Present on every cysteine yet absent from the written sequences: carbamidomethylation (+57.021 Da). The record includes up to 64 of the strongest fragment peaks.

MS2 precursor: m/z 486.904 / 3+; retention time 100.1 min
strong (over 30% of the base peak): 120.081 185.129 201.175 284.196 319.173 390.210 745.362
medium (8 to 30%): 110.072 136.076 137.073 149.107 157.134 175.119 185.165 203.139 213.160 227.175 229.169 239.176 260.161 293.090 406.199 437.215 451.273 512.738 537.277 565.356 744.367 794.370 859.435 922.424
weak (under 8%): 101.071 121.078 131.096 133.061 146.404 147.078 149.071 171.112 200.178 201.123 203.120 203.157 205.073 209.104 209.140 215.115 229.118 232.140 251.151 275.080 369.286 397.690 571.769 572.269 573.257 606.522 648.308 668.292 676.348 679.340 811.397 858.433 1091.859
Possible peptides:
1) LDAHLEDQFASGR (confidence 0.99)
Modified residues: none | Chemical formula: C62H95N19O22 | Calculated monoisotopic mass: 1457.6899 Da | Intensity explained: 40% | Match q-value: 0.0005 | Measured neutral mass: 1457.690 Da | Order not shown by the fragments: L1-D2, A3-H4, L5-E6
Peak assignments:
mz,ion
120.081,immonium F
390.210,y4
319.173,y3
537.277,y5
922.424,b8
175.119,y1
794.370,b7
110.072,immonium H
437.215,b4
201.123,a2
572.269,y10-NH3++ M+1
648.308,y6-NH3
229.118,b2
679.340,b6
397.690,b7++
101.071,immonium Q
215.115,y2-NH3
571.769,y10-NH3++
232.140,y2

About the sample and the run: The sample material stems from Physcomitrium patens. The study asks how loss of the plastid/mitochondrial glutathione reductase GR1 affects the moss proteome and redox balance. Wild-type background (redox sensor line) and gr1 knockout protonema were metabolically labelled with 15N and mixed, under low light or after 1 h of high light, with one label swap per light condition. Experimental condition: material: protonema; treatment: low light; mixed genotypes: wild type background (plastid roGFP2 sensor line) and gr1 knockout. Digestion enzyme: trypsin. Tandem mass spectra were obtained on Q Exactive by means of HCD fragmentation.